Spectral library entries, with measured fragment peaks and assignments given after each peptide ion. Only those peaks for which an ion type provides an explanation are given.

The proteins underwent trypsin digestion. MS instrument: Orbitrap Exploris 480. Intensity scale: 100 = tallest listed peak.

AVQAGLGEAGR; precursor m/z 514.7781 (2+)
143.118 39 <a2>; 171.113 20 <b2>
172.108 3 <internal QA-28>; 175.119 6 <y1>
200.103 7 <internal QA>; 228.135 5 <internal VQ>
232.141 3 <y2>; 257.125 2 <internal QAG>
271.177 2 <a3>; 299.172 23 <b3>
303.178 12 <y3>; 353.182 4 <b4-17>
370.209 4 <b4>; 410.204 3 <b5-17>
427.230 3 <b5>; 429.726 2 <y9^2>
489.241 62 <y5>; 602.326 18 <y6>
642.323 2 <y7-17>; 659.347 90 <y7>
730.384 100 <y8>; 840.433 69 <y9-18>
841.416 22 <y9-17>; 858.442 57 <y9>
Certainty: 99%

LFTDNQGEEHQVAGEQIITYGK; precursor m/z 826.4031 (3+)
110.072 13 <H immonium>; 120.081 71 <F immonium>
129.102 21 <y1-18>; 130.086 6 <y1-17>
136.076 31 <Y immonium>; 147.113 11 <y1>
186.124 4 <y2-18>; 197.128 5 <internal IT-18>
204.134 20 <y2>; 215.139 8 <internal IT>
217.083 4 <internal TD>; 233.165 76 <a2>
249.124 4 <internal FT>; 261.160 28 <b2>
315.129 4 <internal QGE>; 362.207 3 <b3>
367.198 26 <y3>; 453.173 3 <internal GEEH>
468.245 50 <y4>; 581.328 20 <y5>
591.278 3 <b5>; 694.413 7 <y6>
822.473 6 <y7>; 883.893 4 <b16-17^2>
1008.540 27 <y9>; 1058.502 3 <y19^2>
1079.574 44 <y10>; 1109.024 11 <y20^2>
1178.653 13 <y11>; 1281.546 7 <b11-18>
1306.705 8 <y12>; 1443.756 15 <y13>
1758.871 23 <y16>; 1869.906 8 <y17-17>
1982.953 6 <y18-18>; 2000.964 32 <y18>
2097.970 11 <y19-18>; 2115.995 30 <y19>
2200.034 18 <y20-17>; 2217.041 100 <y20>
2364.113 12 <y21>
Certainty: 99%